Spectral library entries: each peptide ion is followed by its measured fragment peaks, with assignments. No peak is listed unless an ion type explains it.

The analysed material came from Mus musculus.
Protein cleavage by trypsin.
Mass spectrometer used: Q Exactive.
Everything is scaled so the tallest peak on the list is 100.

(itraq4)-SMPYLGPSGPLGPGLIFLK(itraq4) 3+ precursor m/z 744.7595
120.081 12 F immonium
127.087 14 internal-GP-CO
136.076 9 Y immonium
145.108 13 cleaved tag
155.082 37 internal-GP
183.149 22 internal-PL-CO
199.181 9 internal-LI-CO
211.144 7 internal-PL
212.103 16 internal-GPG
224.103 30 internal-GPS-H2O
227.175 5 internal-LI
232.141 12 b(1)
233.129 7 internal-PY-CO
242.113 8 internal-GPS
261.124 7 internal-PY
268.165 41 internal-LGP
291.215 79 y(1)
325.187 13 internal-GPLG
335.188 6 a(2)
363.182 48 b(2)
381.249 9 internal-PGLI
404.299 63 y(2)
460.234 8 b(3)
466.309 5 y(7)^2
509.275 7 internal-PSGPLG
528.319 8 internal-PGLIF
551.368 100 y(3)
595.304 29 a(4)
623.298 82 b(4)
664.452 49 y(4)
708.388 22 a(5)
736.383 62 b(5)
777.536 10 y(5)
793.404 64 b(6)
834.557 15 y(6)
931.610 48 y(7)
977.490 8 b(8)
988.632 30 y(8)
1016.500 13 b(9)-H2O
1034.510 23 b(9)
Est. probability: 99%

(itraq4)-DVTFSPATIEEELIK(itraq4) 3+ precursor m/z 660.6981
102.055 6 E immonium
120.081 4 F immonium
145.108 4 cleaved tag
169.097 7 internal-PA
187.144 13 internal-TI-CO
197.128 3 internal-TI-H2O
215.139 12 internal-TI
231.097 6 internal-EE-CO
241.082 15 internal-EE-H2O
243.134 10 internal-IE
252.134 31 internal-PAT-H2O
259.092 17 internal-EE
260.136 11 b(1)
270.145 10 internal-PAT
291.215 100 y(1)
331.210 4 a(2)
359.204 15 b(2)
370.124 7 internal-EEE-H2O
372.176 6 internal-IEE
388.135 7 internal-EEE
404.299 72 y(2)
442.241 18 b(3)-H2O
460.252 26 b(3)
501.219 4 internal-IEEE
517.383 35 y(3)
579.326 8 a(4)
589.310 17 b(4)-H2O
607.321 30 b(4)
628.416 8 y(4)-H2O
646.425 23 y(4)
666.359 6 a(5)
676.342 66 b(5)-H2O
694.353 75 b(5)
757.457 8 y(5)-H2O
775.469 23 y(5)
862.443 23 b(7)
886.500 11 y(6)-H2O
904.511 26 y(6)
945.480 36 b(8)-H2O
963.490 13 b(8)
1017.594 6 y(7)
1058.565 4 b(9)-H2O
1118.644 4 y(8)
Est. probability: 99%

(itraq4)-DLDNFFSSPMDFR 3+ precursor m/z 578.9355
120.081 100 F immonium
145.109 4 cleaved tag
158.093 3 y(1)-NH3
175.119 11 y(1)
201.106 3 internal-PM-CO
217.097 4 internal-FS-H2O
229.100 2 internal-PM
235.108 3 internal-FS
260.136 9 b(1)
305.160 4 y(2)-NH3
322.187 58 y(2)
333.157 9 y(5)^2
344.127 7 internal-PMD
345.225 3 a(2)
373.221 6 b(2)
420.188 2 y(7)^2
437.214 5 y(3)
488.247 27 b(3)
568.253 8 y(4)
574.296 5 a(4)
584.282 2 b(4)-H2O
585.264 5 b(4)-NH3
602.290 64 b(4)
648.282 4 y(5)-NH3
665.308 22 y(5)
721.364 15 a(5)
749.359 29 b(5)
752.339 10 y(6)
839.371 29 y(7)
965.446 2 b(7)-H2O
986.440 5 y(8)
Est. probability: 99%

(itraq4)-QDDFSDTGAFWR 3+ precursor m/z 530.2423
120.081 65 F immonium
145.108 26 cleaved tag
158.092 8 y(1)-NH3
159.092 34 W immonium
175.119 34 y(1)
273.168 11 b(1)
344.171 16 y(2)-NH3
360.200 13 a(2)
361.198 22 y(2)
388.195 77 b(2)
503.222 100 b(3)
508.266 42 y(3)
579.303 28 y(4)
622.298 7 a(4)
636.325 68 y(5)
650.290 29 b(4)
737.317 8 b(5)
737.380 28 y(6)
Est. probability: 99%

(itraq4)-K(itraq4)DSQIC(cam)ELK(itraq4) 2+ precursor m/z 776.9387
145.108 19 cleaved tag
290.081 3 internal-C(cam)E
291.215 100 y(1)
365.209 3 b(4)-H2O^2
374.215 8 b(4)^2
404.299 63 y(2)
417.307 4 b(1)
430.757 3 b(5)^2
510.772 3 b(6)^2
515.331 7 y(3)-H2O
532.334 17 b(2)
601.352 4 b(3)-H2O
619.366 5 b(3)
693.372 17 y(4)
719.429 9 a(4)
729.414 8 b(4)-H2O
747.424 31 b(4)
767.933 4 parent-H2O^2
806.457 7 y(5)
832.515 8 a(5)
860.510 12 b(5)
992.542 4 a(6)
1020.530 4 b(6)
1021.545 12 y(7)
1118.562 4 y(8)-H2O
1121.583 5 a(7)
1136.573 8 y(8)
1149.580 12 b(7)
1262.657 4 b(8)
Est. probability: 99%